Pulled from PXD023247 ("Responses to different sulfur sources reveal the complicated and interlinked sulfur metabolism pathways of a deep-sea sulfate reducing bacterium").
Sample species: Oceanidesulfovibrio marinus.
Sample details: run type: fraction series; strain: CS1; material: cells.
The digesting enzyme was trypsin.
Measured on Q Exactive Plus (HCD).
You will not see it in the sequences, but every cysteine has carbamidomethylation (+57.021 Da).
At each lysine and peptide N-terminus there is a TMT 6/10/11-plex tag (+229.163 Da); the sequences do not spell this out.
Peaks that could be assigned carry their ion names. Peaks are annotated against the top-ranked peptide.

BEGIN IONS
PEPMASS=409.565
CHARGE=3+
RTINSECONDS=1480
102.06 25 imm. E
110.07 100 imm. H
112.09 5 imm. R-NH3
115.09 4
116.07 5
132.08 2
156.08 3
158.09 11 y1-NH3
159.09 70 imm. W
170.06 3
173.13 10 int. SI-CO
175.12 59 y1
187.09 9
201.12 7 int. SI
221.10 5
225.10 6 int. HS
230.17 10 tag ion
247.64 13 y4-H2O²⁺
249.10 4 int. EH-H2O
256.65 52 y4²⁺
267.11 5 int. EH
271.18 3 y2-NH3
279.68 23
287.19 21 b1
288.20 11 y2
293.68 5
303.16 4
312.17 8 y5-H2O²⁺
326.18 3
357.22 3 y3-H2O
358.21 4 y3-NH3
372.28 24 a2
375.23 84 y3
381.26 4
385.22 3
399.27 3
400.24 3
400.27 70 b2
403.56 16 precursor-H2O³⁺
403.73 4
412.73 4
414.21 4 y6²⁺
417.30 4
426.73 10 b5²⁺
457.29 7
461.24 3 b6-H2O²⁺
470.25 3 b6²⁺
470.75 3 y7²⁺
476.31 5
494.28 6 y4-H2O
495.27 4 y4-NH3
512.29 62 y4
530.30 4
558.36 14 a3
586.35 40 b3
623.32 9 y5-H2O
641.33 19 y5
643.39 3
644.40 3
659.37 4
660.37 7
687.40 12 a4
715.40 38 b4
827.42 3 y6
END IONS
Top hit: GLWEHSIR, probability 99%
Modified residues: only the fixed ones | Monoisotopic mass: 1225.6770 Da | Explained intensity: 87% | Backbone bonds with an ion: 7 of 7 | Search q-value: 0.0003 | Measured neutral mass: 1225.673 Da | Stretches of unproven order: none